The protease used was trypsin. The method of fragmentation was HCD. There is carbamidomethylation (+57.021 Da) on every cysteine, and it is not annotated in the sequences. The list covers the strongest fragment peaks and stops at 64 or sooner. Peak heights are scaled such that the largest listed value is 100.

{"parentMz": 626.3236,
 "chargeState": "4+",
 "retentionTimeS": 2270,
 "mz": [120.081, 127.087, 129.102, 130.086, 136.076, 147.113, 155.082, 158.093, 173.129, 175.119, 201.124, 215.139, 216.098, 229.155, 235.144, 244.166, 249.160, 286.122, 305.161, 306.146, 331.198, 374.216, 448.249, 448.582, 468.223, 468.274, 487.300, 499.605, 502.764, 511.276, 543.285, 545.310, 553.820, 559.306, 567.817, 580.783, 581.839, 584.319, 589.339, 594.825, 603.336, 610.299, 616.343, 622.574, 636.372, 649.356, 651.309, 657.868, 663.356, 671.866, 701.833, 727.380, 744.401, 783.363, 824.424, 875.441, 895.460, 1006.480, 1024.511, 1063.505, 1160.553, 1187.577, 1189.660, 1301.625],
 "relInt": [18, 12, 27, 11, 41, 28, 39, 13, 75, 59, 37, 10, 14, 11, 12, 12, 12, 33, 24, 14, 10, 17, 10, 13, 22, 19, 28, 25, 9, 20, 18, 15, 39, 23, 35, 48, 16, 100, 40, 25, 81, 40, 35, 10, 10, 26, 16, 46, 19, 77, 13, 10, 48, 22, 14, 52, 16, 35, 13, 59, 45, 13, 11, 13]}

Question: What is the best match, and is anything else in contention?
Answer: (+43.01)-RRPLGHGFGLAHPGMMQELQAR, 0.99

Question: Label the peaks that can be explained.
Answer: 603.336 [b11^2], 671.866 [b12^2], 1063.505 [y9], 175.119 [y1], 875.441 [y7], 744.401 [y6], 580.783 [y10^2], 1160.553 [y10], 155.082 [int PG], 1006.480 [y8], 567.817 [b10^2], 616.343 [y5], 286.122 [int PGM], 487.300 [y4], 594.825 [b11-NH3^2], 499.605 [b14^3], 559.306 [b10-NH3^2], 511.276 [b9^2], 663.356 [b12-NH3^2], 120.081 [imm. F], 543.285 [b15^3], 374.216 [y3], 158.093 [y1-NH3], 448.582 [b12^3 isotope], 127.087 [int PG-CO], 727.380 [y6-NH3], 448.249 [b12^3], 502.764 [b9-NH3^2]

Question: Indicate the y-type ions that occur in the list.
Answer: y1, y3, y4, y5, y6, y7, y8, y9 and y10.